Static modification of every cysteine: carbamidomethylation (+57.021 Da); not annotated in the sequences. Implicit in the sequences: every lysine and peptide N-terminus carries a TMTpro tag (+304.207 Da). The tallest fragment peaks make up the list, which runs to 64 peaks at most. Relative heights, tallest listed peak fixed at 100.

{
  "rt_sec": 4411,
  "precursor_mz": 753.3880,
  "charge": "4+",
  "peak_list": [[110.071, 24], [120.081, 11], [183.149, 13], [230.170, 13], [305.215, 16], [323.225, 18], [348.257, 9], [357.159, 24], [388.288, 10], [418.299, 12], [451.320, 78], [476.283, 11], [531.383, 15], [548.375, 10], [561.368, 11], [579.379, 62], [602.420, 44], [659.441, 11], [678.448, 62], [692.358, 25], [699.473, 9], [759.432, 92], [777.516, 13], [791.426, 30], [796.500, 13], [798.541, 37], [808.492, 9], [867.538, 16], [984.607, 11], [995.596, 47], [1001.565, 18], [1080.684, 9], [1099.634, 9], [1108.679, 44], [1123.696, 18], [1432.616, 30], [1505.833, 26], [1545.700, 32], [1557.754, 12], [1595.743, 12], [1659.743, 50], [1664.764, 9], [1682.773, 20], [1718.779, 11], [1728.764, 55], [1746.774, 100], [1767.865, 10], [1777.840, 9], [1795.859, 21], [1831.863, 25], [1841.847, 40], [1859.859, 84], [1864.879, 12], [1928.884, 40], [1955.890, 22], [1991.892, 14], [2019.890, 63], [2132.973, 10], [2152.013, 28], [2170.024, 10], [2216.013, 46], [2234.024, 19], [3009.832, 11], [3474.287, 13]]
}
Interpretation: M(ox)GFCTDREDINSLCLTVVQK [98%]
Modifications: oxidation on M1 | Chemical formula: C115[13C]14H214N30[15N]4O41S3 | Theoretical neutral mass: 3009.5219 Da | Intensity explained: 54% | Bonds covered: 11 of 19 | From protein: Hydroxymethylglutaryl-CoA synthase, cytoplasmic (Hmgcs1, P17425) | Neutral mass: 3009.523 Da
Fragment ions: b12 1746.774, b13 1859.859, y1 451.320, b14 2019.890, y3 678.448, y2 579.379, b12-H2O 1728.764, b11 1659.743, b16-H2O 2216.013, b13-H2O 1841.847, b10 1545.700, b9 1432.616, a13 1831.863, b14-CH4SO 1955.890, b13-CH4SO 1795.859, b12-CH4SO 1682.773, b16 2234.024, whole tag 305.215, a14 1991.892, y4 777.516, b11-CH4SO 1595.743, F immonium 120.081, a12 1718.779, y2-H2O 561.368, b15 2132.973, b16-CH4SO 2170.024

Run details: The material is from Rattus norvegicus. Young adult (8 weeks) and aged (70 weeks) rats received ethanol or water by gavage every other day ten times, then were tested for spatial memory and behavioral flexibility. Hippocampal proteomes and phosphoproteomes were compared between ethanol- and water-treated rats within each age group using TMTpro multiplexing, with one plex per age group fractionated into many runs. Sample details: material: hippocampus; time: aged (70 weeks old at start); tmt mix: ethanol gavage and water gavage rats; fraction: 3. Protein digestion was performed with trypsin. The instrument in this experiment was Q Exactive HF.